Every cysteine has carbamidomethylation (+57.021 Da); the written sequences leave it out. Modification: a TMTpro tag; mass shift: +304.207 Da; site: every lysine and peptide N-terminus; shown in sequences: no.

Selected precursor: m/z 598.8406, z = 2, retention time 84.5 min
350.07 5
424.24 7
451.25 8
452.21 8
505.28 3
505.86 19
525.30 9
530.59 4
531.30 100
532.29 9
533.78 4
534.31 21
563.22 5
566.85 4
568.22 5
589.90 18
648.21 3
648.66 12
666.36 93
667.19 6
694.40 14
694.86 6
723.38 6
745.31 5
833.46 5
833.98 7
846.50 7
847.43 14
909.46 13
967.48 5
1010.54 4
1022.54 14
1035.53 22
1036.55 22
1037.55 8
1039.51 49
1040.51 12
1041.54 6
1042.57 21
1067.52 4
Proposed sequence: FVDGWLR
Assignment confidence: 0.99
Formula: C51[13C]7H86N12[15N]2O13; Precursor error: -0.7 ppm; Bond coverage: 5 of 6; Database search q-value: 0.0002; Protein match: Long-chain-fatty-acid--CoA ligase (KY5_6714, A0A291QJH5); Taxon: Streptomyces formicae
Fragment ions:
y4: 531.30
y6: 745.31
b3: 666.36
b4: 723.38
b5: 909.46
b6: 1022.54
b2-NH3: 534.31
b3-H2O: 648.21
a1: 424.24
parent-H2O++: 589.90
y4 M+1: 532.29
b3 M+1: 667.19

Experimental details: Derived from Streptomyces formicae. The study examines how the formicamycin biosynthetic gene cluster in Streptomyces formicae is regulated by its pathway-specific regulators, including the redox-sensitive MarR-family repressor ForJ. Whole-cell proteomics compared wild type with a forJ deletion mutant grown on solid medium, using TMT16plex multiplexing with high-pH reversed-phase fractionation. Sample details: material: whole-cell biomass; medium: SFM agar; time: 5 days growth. The digestion used trypsin. Recorded with CID fragmentation (instrument: Orbitrap Eclipse). Fragment m/z values are accurate only to about 0.5.